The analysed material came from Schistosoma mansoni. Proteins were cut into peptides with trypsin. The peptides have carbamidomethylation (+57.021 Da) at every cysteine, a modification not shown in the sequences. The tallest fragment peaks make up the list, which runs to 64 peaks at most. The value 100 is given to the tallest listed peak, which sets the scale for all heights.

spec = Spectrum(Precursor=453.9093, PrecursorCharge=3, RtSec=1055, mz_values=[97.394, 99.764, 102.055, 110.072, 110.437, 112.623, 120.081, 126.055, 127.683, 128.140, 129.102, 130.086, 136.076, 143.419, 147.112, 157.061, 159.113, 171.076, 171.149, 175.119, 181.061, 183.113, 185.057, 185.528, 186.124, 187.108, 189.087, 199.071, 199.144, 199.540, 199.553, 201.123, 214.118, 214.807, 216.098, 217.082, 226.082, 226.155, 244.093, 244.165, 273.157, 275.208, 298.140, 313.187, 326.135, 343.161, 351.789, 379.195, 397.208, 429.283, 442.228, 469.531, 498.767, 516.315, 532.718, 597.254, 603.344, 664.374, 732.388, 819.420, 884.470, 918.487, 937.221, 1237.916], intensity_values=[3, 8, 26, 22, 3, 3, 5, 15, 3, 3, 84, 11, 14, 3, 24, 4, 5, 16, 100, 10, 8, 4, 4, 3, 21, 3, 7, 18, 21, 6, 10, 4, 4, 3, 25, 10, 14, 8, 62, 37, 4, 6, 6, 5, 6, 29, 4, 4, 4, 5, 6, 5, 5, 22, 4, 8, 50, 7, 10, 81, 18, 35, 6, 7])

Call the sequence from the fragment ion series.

Precursor neutral mass is 1358.706 Da (m/z 453.9093, charge state 3+).

y ions in order from the C-terminus, measured from water plus a proton (19.018):
y1 147.112: +128.094 = K
y2 244.165: +97.053 = P
y4 429.283: +185.118 = possibly G + K
y5 516.315: +87.032 = S
y6 603.344: +87.029 = S
y7 732.388: +129.044 = E
y8 819.420: +87.032 = S
y9 918.487: +99.067 = V
What is left from the last y ion to MH+: 441.23 = an open gap

We read the b series from the N-terminus, starting from a proton (1.007):
b2 199.144: +198.137 = possibly V + V
b3 313.187: +114.043 = N
b4 442.228: +129.041 = E

These singly charged ions give only part of the sequence: <gap 198.137>NEVSESS<gap 185.118>PK.

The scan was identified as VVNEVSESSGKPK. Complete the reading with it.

- VV: calculated 198.137, observed 198.137
- GK: calculated 185.116, observed 185.118
Calculated mass 1358.704 Da; observed 1358.706 Da.

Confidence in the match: 99%
Fragment annotation: 102.055 E immonium, 129.102 y1-H2O, 130.086 y1-NH3, 147.112 y1, 159.113 VS-CO internal, 171.149 a2, 186.124 GK internal, 187.108 VS internal, 189.087 SE-CO internal, 199.071 SE-H2O internal, 199.144 b2, 214.118 VN internal, 216.098 NE-CO internal, 217.082 SE internal, 226.082 NE-H2O internal, 226.155 y2-H2O, 244.093 NE internal, 244.165 y2, 273.157 SGK internal, 313.187 b3, 343.161 VNE internal, 429.283 y4, 442.228 b4, 516.315 y5, 603.344 y6, 732.388 y7, 819.420 y8, 918.487 y9